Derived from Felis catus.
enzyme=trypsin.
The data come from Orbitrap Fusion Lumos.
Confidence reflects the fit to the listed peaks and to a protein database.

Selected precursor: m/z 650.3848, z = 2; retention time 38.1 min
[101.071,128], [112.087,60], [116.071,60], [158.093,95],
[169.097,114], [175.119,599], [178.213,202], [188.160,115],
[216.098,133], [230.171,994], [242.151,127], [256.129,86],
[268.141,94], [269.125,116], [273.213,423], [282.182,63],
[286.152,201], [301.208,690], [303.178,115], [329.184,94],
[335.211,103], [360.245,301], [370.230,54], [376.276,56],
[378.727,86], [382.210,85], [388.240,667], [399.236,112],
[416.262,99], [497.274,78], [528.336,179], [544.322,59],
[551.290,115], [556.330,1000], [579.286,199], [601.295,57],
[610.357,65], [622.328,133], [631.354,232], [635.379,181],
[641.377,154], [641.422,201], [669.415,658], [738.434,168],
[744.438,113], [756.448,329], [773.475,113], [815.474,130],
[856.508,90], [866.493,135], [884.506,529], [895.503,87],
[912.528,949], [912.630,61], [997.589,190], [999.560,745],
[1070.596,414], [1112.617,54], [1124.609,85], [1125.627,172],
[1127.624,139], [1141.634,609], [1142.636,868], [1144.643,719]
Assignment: (tmt)-ASPAISQLQR (0.99)
Mods: a TMT 6/10/11-plex tag on the N-terminus
Chemical formula: C53[13C]4H99N16[15N]O17
Error: +3.2 ppm
Intensity explained: 70%
Bond coverage: 9 of 9
Taxon: Felis catus
Neutral mass: 1298.755 Da
Order not shown by the fragments: none
Fragment annotation: y1 at 175.119; y2 at 303.178; y3 at 416.262; y4 at 544.322; y5 at 631.354; y6 at 744.438; y7 at 815.474; y8 at 912.528; y9 at 999.560; b1 at 301.208; b2 at 388.240; b4 at 556.330; b5 at 669.415; b6 at 756.448; b7 at 884.506; b8 at 997.589; y1-NH3 at 158.093; y2-NH3 at 286.152; y3-NH3 at 399.236; y8-NH3 at 895.503; b2-H2O at 370.230; b6-H2O at 738.434; b7-H2O at 866.493; a1 at 273.213; a2 at 360.245; a4 at 528.336; a5 at 641.422; a7 at 856.508; parent-H2O^2+ at 641.377; PA internal at 169.097; SQ internal at 216.098; QL internal at 242.151; SPA internal at 256.129; PAI internal at 282.182; ISQ internal at 329.184; PAISQ internal at 497.274; PAISQL internal at 610.357; imm. Q at 101.071; imm. R-NH3 at 112.087; intact tag at 230.171